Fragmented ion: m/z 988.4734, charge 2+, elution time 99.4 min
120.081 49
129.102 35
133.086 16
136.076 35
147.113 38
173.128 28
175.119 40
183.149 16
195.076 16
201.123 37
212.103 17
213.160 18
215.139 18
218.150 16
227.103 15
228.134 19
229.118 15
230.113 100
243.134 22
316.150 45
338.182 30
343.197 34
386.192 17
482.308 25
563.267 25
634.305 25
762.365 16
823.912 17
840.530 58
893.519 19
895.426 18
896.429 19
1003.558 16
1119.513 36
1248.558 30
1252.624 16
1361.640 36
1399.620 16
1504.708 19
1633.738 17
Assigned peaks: {"147.113": "y1+ +K", "218.150": "y2+ +A", "563.267": "y5+ +TED", "634.305": "y6+ +A", "762.365": "y7+ +Q", "1119.513": "y10+ +DEL", "1248.558": "y11+ +E", "1361.640": "y12+ +L", "1504.708": "y13+ +E(me)", "1633.738": "y14+ +E", "230.113": "b2+ +TQ", "343.197": "b3+ +L", "129.102": "y1-H2O+", "201.123": "y2-NH3+", "316.150": "y3-NH3+", "212.103": "b2-H2O+", "215.139": "int(LE-CO)", "243.134": "int(LE)", "386.192": "int(LEE(me))"}
First choice: TQLEE(me)LEDELQATEDAK
Posterior probability: 85%
Not ruled out: TQLE(me)ELEDELQATEDAK, 5%
Modifications: methylation on E5
Chemical formula: C82H134N20O36
Calculated mass: 1974.9270 Da
Mass error: +2.7 ppm
Explained intensity: 54%
Cleavages seen: 11 of 16
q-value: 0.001
Residues whose order the peaks leave open: T1-Q2, D8-L10, T13-D15

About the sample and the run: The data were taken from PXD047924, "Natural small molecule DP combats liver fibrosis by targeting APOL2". The sample was sourced from Homo sapiens. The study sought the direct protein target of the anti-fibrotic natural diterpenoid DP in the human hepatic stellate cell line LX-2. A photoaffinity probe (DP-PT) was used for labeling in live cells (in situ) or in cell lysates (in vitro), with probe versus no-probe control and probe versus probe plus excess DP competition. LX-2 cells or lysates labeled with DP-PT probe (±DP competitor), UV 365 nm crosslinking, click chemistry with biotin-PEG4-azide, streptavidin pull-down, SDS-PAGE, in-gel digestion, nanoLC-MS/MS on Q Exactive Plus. The sample: strain: LX-2; material: hepatic stellate cell lysate (in vitro labeling); comparison: 10 µM DP-PT probe versus 10 µM DP-PT probe plus 50 µM DP. Proteolysis was carried out with trypsin. The spectra were recorded with HCD fragmentation.